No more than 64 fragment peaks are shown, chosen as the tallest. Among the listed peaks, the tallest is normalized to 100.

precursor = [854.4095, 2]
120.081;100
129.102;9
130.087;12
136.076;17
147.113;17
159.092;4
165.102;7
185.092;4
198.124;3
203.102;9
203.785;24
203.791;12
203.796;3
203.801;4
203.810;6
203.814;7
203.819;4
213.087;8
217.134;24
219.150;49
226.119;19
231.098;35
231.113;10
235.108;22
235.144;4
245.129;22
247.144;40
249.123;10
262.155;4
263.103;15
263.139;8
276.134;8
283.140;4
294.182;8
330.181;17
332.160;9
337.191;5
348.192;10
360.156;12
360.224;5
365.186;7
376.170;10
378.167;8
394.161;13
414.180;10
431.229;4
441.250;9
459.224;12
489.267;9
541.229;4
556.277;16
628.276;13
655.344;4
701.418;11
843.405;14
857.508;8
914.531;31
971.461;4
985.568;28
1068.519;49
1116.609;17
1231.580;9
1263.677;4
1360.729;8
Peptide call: VFTEYPQGMVDFFK (0.99)
Modifications: none | Theoretical neutral mass: 1706.8014 Da | Precursor mass error: +1.8 ppm | Share of listed intensity explained: 66% | Bond coverage: 11 of 13 | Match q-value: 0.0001
Peak assignments:
120.081;100 = immonium F
129.102;9 = y1-H2O
130.087;12 = y1-NH3
136.076;17 = immonium Y
147.113;17 = y1
159.092;4 = n/a
165.102;7 = n/a
185.092;4 = n/a
198.124;3 = int. PQ-CO
203.102;9 = int. TE-CO
203.785;24 = n/a
203.791;12 = n/a
203.796;3 = n/a
203.801;4 = n/a
203.810;6 = n/a
203.814;7 = n/a
203.819;4 = n/a
213.087;8 = int. TE-H2O
217.134;24 = n/a
219.150;49 = a2
226.119;19 = int. PQ
231.098;35 = int. TE
231.113;10 = int. FT-H2O
235.108;22 = int. DF-CO
235.144;4 = n/a
245.129;22 = n/a
247.144;40 = b2
249.123;10 = int. FT
262.155;4 = n/a
263.103;15 = int. DF
263.139;8 = n/a
276.134;8 = n/a
283.140;4 = int. PQG
294.182;8 = y2
330.181;17 = b3-H2O
332.160;9 = n/a
337.191;5 = n/a
348.192;10 = b3
360.156;12 = int. FTE-H2O
360.224;5 = n/a
365.186;7 = n/a
376.170;10 = n/a
378.167;8 = int. FTE
394.161;13 = int. TEY
414.180;10 = int. PQGM
431.229;4 = n/a
441.250;9 = y3
459.224;12 = b4-H2O
489.267;9 = n/a
541.229;4 = int. FTEY
556.277;16 = y4
628.276;13 = int. PQGMVD
655.344;4 = y5
701.418;11 = n/a
843.405;14 = y7
857.508;8 = n/a
914.531;31 = n/a
971.461;4 = y8
985.568;28 = n/a
1068.519;49 = y9
1116.609;17 = n/a
1231.580;9 = y10
1263.677;4 = n/a
1360.729;8 = n/a

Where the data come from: The digestion used trypsin. Spectra from Q Exactive.